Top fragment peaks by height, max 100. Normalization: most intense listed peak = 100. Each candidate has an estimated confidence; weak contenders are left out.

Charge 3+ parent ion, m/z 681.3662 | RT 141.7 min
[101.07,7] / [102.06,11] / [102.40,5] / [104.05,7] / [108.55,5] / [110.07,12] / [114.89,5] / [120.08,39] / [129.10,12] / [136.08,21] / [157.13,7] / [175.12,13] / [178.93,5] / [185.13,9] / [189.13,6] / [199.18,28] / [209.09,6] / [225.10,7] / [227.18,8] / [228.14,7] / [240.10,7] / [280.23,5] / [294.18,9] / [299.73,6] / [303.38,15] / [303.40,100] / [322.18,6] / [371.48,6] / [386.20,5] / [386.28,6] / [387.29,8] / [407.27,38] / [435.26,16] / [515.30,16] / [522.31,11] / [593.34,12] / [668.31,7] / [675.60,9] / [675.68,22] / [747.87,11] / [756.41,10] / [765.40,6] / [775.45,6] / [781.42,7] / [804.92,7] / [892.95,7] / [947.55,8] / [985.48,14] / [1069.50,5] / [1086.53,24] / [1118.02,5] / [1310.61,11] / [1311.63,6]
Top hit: (pyro)-QPLILALSHTNDYASFIR (firm)
Modifications: cyclisation to pyroglutamate on the N-terminus; Calculated monoisotopic mass: 2041.0633 Da; Precursor error: +6.6 ppm; Neutral mass: 2041.077 Da; Order not fixed by the main ion series: Q1-P2, A6-L7, S8-H9, N11-D12, S15-I17
Interpreted peaks: 175.12 -> y1, 522.31 -> y4, 593.34 -> y5, 756.41 -> y6, 985.48 -> y8, 1086.53 -> y9, 1310.61 -> y11, 747.87 -> y13^2, 209.09 -> b2, 322.18 -> b3, 435.26 -> b4, 1069.50 -> y9-NH3, 294.18 -> a3, 407.27 -> a4, 101.07 -> immonium Q, 110.07 -> immonium H, 120.08 -> immonium F, 136.08 -> immonium Y

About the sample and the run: The biological source of the sample is Drosophila melanogaster. Digestion was done with trypsin. Ions fragmented via HCD.